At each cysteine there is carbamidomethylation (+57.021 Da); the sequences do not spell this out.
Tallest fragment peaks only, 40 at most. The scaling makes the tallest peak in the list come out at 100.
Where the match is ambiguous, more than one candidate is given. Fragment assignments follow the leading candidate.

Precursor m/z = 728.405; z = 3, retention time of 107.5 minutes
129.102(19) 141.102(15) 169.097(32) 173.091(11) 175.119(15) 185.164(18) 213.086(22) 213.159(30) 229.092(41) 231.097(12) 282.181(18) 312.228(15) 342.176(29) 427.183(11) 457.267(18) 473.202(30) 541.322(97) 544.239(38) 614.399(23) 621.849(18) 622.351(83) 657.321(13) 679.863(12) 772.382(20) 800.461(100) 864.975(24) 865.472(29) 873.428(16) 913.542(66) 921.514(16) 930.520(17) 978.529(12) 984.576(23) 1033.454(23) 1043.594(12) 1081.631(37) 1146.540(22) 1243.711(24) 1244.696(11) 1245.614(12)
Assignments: 864.98 = y17^2, 921.51 = y18^2, 229.09 = b2, 342.18 = b3, 129.10 = y1-H2O, 865.47 = y17^2 M+1
Likeliest peptide: NNLLGNALANIVM(ox)ANGNKVVK
ID confidence: 60%
Neutral mass: 2182.193 Da

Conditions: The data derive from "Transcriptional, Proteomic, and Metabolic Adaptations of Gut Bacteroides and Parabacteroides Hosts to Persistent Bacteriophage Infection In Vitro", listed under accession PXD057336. The protein sample was treated with trypsin for digestion. Spectra were acquired by HCD fragmentation; the instrument was Orbitrap Exploris 480.